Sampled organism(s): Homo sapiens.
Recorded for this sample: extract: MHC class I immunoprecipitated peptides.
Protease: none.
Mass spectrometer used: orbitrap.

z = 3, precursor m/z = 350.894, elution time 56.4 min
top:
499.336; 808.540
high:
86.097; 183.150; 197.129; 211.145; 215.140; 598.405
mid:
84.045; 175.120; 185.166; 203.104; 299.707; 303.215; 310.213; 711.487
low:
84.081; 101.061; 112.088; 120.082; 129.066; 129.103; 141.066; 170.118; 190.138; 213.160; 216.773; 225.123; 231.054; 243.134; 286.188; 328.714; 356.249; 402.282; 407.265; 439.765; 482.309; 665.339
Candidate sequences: {"ELPLVPVKR": "99%"}
PTMs: none | Share of listed intensity explained: 94% | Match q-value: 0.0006 | Protein match: U5 small nuclear ribonucleoprotein 40 kDa protein (SNRNP40, Q96DI7) | Protein's organism: Homo sapiens | Observed mass: 1049.660 Da | Residues whose order the peaks leave open: E1-L2
Labelled peaks:
808.540 y7
499.336 y4
211.145 int(LP)
197.129 int(VP)
215.140 a2
86.097 imm. L/I
598.405 y5
183.150 int(LP-CO)
711.487 y6
310.213 int(PLV)
175.120 y1
185.166 int(LV-CO)
303.215 y2
84.045 imm. E-H2O
299.707 y5++
407.265 int(PLVP)
225.123 b2-H2O
402.282 y3
213.160 int(LV)
482.309 y4-NH3
243.134 b2
356.249 y6++
286.188 y2-NH3
84.081 imm. K-NH3
112.088 imm. R-NH3